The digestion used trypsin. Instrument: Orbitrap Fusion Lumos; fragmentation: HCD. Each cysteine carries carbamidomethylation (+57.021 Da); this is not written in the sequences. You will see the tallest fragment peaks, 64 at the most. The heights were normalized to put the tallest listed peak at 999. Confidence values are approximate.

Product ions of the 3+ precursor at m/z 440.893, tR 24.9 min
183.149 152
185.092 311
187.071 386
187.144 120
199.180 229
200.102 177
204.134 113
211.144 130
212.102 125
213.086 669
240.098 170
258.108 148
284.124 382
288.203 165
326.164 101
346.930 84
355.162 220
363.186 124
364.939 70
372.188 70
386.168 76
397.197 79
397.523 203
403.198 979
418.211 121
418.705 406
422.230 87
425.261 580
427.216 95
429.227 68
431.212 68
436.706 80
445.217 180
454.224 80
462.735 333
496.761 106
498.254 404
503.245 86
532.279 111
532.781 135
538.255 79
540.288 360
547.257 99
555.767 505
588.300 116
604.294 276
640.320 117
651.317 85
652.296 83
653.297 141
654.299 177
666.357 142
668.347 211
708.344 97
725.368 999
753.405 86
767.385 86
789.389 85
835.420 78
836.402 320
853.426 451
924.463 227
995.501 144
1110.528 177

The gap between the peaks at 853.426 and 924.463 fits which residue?
They sit 71.037 apart, and that matches alanine (A) (residue mass 71.037).

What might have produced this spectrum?
LPDAAQGQDHLR (confidence 99%)

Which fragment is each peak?
  183.149 a2+
  185.092 PD-CO internal
  187.071 DA internal
  200.102 AQ internal
  211.144 b2+
  213.086 PD internal
  258.108 DAA internal
  284.124 PDA internal
  288.203 y2+
  326.164 y5-NH3++
  355.162 PDAA internal
  363.186 y6++
  386.168 DAAQ internal
  403.198 y11+++
  418.211 y7-H2O++
  418.705 y7-NH3++
  425.261 y3+
  427.216 y7++
  454.224 y8-NH3++
  462.735 y8++
  498.254 y9++
  540.288 y4+
  547.257 y10-NH3++
  555.767 y10++
  604.294 y11++
  651.317 y5-NH3+
  668.347 y5+
  708.344 y6-NH3+
  725.368 y6+
  835.420 y7-H2O+
  836.402 y7-NH3+
  853.426 y7+
  924.463 y8+
  995.501 y9+
  1110.528 y10+